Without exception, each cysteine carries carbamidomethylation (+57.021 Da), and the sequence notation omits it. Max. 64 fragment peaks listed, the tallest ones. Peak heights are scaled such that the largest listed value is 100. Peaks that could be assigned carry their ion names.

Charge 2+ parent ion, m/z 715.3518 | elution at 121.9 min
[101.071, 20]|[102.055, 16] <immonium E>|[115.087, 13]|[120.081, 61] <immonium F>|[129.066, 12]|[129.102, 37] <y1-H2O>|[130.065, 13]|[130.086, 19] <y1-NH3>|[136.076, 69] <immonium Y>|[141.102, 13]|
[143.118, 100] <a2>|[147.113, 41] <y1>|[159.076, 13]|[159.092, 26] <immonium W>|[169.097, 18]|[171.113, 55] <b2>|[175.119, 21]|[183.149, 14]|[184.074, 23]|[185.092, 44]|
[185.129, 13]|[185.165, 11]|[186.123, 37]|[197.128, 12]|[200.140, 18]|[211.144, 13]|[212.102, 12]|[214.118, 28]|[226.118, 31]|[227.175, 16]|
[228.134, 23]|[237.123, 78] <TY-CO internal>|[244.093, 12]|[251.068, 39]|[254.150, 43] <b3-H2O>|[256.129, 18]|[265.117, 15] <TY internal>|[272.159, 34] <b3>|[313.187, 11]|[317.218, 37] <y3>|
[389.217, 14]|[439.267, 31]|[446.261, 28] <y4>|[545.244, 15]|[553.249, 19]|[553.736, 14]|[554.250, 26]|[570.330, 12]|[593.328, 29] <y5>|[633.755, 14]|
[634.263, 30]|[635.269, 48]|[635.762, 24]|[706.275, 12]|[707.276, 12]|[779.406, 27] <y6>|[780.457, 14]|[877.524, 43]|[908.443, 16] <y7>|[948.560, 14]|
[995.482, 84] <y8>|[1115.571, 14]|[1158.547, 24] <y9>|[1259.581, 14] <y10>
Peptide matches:
* GLTYSEWFEGLK - 99%
Calculated mass: 1428.6925 Da
Precursor mass error: -2.4 ppm
Backbone bonds with an ion: 9 of 11
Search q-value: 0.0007
Measured neutral mass: 1428.689 Da
Order not shown by the fragments: G1-L2, G10-L11

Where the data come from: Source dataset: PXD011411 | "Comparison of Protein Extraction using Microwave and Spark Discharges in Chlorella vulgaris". Sample from Chlorella vulgaris. Conditions of this sample: material: whole cells; treatment: spark discharge; extract: pellet; time: directly processed. Cleaved with trypsin. How were the spectra acquired? On Q Exactive, using HCD.